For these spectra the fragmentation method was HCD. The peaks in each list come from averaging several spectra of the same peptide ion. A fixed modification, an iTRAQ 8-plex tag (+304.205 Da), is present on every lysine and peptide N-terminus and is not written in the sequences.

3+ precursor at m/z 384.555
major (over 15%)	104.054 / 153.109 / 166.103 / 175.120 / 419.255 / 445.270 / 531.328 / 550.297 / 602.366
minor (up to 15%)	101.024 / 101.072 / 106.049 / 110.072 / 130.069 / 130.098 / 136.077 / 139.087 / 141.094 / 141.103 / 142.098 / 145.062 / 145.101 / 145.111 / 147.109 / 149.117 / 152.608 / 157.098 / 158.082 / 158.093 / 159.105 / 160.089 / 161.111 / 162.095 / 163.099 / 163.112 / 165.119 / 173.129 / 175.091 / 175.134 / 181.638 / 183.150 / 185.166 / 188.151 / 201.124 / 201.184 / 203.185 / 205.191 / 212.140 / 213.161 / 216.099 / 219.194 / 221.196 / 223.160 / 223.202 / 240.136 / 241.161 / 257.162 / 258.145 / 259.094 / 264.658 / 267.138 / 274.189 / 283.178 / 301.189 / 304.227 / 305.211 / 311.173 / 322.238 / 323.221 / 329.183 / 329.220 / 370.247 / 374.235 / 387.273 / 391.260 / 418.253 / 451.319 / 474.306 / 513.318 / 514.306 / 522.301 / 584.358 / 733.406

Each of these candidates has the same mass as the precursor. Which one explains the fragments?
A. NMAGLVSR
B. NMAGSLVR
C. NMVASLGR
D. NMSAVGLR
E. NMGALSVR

Candidate B, NMAGSLVR.

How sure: 0.99
Fragment ions: 419.255 = b1; 104.054 = immonium M; 531.328 = y5; 175.120 = y1; 602.366 = y6; 550.297 = b2; 240.136 = internal GSL-H2O; 257.162 = y2-NH3; 274.189 = y2; 522.301 = a2; 158.093 = y1-NH3; 391.260 = a1; 387.273 = y3; 474.306 = y4; 305.211 = tag ion; 258.145 = internal GSL; 173.129 = internal SL-CO; 513.318 = y5-H2O; 185.166 = internal LV-CO; 370.247 = y3-NH3; 213.161 = internal LV; 201.124 = internal SL; 216.099 = internal AGS; 514.306 = y5-NH3; 584.358 = y6-H2O; 733.406 = y7; 145.062 = internal GS; 329.183 = internal AGSL